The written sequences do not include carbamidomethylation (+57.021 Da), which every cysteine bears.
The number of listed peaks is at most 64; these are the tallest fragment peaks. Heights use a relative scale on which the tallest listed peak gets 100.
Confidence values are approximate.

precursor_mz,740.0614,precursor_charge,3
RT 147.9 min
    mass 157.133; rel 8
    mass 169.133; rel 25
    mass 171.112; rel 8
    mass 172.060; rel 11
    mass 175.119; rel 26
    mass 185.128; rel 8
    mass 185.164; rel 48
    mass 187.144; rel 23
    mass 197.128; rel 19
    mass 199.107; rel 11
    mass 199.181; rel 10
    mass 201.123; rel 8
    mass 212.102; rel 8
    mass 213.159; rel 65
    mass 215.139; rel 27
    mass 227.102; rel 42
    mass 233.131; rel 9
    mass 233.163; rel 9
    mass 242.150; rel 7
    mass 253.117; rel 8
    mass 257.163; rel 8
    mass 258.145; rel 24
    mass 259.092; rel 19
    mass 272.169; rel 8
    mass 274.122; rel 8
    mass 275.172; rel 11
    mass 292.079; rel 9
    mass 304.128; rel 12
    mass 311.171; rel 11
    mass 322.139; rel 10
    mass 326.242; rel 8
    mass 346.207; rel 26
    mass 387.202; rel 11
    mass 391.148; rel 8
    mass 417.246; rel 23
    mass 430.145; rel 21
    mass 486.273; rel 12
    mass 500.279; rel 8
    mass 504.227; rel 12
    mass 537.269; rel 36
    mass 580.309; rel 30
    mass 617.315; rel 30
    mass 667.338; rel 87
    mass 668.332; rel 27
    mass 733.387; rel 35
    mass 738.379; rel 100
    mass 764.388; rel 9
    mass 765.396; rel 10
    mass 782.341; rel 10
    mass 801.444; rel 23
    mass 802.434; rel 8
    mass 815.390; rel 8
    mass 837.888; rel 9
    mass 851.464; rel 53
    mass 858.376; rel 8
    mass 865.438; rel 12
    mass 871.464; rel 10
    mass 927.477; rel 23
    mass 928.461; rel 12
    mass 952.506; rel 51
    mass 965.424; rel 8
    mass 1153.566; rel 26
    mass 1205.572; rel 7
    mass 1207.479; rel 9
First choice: VLICMPVGGPELTLASYAAQK
Confidence: 99%
Elemental formula: C99H164N24O29S2 | Calculated monoisotopic mass: 2217.1537 Da | Backbone bonds with an ion: 14 of 20 | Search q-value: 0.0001 | Protein match: Phosphatase and actin regulator 1 (Phactr1, Q2M3X8) | Protein positions: 245-265 | Organism: Mus musculus | Observed mass: 2217.162 Da | Order not fixed by the main ion series: V1-L2, P6-G9, P10-E11, Q20-K21
Assigned peaks: {"157.133": "LA-CO internal", "169.133": "PV-CO internal", "185.128": "LA internal", "185.164": "a2", "187.144": "LT-CO internal", "197.128": "PV internal", "199.107": "PE-CO internal", "212.102": "GGP internal", "213.159": "b2", "215.139": "LT internal", "227.102": "PE internal", "257.163": "y2-H2O", "258.145": "y2-NH3", "274.122": "IC internal", "275.172": "y2", "292.079": "CM internal", "304.128": "ASY-H2O internal", "311.171": "PVGG internal", "322.139": "ASY internal", "326.242": "b3", "346.207": "y3", "387.202": "LIC internal", "417.246": "y4", "486.273": "b4", "537.269": "PVGGPE internal", "580.309": "y5", "617.315": "b5", "667.338": "y6", "738.379": "y7", "801.444": "y16^2", "851.464": "y8", "927.477": "b9", "952.506": "y9", "1153.566": "b11"}

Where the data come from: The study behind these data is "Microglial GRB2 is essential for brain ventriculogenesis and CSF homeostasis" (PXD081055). The biological material was derived from Mus musculus. The study asks how loss of the adaptor protein GRB2 in microglia affects brain development and cerebrospinal fluid homeostasis. Whole brains from control (Grb2 fl/fl) mice and hydrocephalic mice with microglia-specific Grb2 deletion (Cx3cr1-Cre Grb2 fl/fl) were compared by label-free proteomics. Conditions of this sample: material: whole brain; genotype: microglia-specific Grb2 knockout (Cx3cr1-Cre Grb2 fl/fl); health: hydrocephalus. The digest was prepared with trypsin. MS2 spectra: HCD, acquired on Q Exactive Plus.